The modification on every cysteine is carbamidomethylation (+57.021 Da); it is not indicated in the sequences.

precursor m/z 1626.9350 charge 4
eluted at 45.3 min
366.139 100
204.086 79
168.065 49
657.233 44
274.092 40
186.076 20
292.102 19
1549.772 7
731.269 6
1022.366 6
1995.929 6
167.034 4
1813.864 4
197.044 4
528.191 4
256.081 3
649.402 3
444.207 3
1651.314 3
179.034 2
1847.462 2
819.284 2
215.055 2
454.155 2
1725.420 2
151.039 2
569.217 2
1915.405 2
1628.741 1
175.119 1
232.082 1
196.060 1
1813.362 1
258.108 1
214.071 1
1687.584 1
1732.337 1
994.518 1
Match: no peptide assigned
Observed mass: 6503.711 Da

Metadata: Conditions of this sample: material: plasma. Digested with trypsin. Peptides were fragmented with HCD.